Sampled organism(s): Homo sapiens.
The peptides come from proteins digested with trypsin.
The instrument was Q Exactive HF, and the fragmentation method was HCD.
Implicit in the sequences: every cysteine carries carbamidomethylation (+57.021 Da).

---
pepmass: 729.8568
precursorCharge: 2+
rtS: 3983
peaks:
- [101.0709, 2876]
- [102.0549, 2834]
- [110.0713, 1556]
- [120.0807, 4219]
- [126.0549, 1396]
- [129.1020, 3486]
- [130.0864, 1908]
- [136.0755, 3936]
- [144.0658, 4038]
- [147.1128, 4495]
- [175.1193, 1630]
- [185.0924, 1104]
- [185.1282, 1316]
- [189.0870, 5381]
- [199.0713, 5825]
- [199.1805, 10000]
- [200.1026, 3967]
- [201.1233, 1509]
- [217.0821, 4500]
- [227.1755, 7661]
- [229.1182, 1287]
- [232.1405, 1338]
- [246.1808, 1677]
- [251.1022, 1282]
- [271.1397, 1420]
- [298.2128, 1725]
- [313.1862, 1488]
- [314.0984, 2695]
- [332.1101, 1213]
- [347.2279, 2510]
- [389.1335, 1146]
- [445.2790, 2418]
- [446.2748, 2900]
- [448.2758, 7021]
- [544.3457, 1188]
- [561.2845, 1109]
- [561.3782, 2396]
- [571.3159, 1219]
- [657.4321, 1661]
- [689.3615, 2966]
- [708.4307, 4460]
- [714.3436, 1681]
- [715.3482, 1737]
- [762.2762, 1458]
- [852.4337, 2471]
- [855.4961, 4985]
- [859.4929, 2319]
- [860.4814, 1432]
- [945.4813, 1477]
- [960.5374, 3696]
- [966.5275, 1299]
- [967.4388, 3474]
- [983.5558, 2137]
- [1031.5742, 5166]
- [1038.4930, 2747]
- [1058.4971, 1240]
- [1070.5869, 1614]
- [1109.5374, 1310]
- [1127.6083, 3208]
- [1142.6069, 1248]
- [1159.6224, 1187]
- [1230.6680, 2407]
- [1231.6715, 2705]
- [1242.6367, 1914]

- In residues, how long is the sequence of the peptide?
  A total of 13 residues.

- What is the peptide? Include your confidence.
  DTN(+0.98)GSQFFITTVK 0.99

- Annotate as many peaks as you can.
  {"448.2758": "y4", "199.0713": "b2-H2O", "189.0870": "a2", "855.4961": "y7", "217.0821": "b2", "147.1128": "y1", "708.4307": "y6", "120.0807": "Imm-F", "129.1020": "y1-H2O", "1127.6083": "y10", "101.0709": "Imm-Q", "314.0984": "b3-H2O", "347.2279": "y3", "983.5558": "y8", "1242.6367": "y11", "130.0864": "y1-NH3", "246.1808": "y2", "1070.5869": "y9", "966.5275": "y8-NH3", "332.1101": "b3", "389.1335": "b4"}